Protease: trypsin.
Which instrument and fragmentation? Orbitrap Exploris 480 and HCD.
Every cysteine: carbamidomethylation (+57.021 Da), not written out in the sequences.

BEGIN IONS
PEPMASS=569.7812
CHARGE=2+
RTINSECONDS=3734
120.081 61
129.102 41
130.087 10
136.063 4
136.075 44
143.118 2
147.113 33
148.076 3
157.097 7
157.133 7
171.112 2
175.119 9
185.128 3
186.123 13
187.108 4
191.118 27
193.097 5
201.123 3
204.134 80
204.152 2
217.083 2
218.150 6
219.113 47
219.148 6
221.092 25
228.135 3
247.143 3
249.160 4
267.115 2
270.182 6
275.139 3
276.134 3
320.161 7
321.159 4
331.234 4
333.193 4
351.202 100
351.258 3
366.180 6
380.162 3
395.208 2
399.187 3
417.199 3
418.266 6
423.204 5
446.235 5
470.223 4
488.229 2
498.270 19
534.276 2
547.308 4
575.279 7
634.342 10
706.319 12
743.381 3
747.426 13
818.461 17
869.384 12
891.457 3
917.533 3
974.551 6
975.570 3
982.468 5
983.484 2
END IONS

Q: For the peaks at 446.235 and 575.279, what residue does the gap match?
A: Gap of 129.044 observed, consistent with residue mass 129.043 for glutamate (E).

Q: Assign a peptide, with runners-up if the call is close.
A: GVLYMEGVDR - secure, 99%

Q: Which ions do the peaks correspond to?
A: 175.119: y1, 446.235: y4, 575.279: y5, 706.319: y6, 869.384: y7, 982.468: y8, 157.097: b2, 270.182: b3, 129.102: a2, 136.075: immonium Y
Likely also present: YGVALSESIAK, charge 2, m/z 569.31; its peaks: 147.113: y1, 218.150: y2, 221.092: b2, 320.161: b3, 331.234: y3, 418.266: y4, 547.308: y5, 634.342: y6, 747.426: y7, 818.461: y8, 917.533: y9, 974.551: y10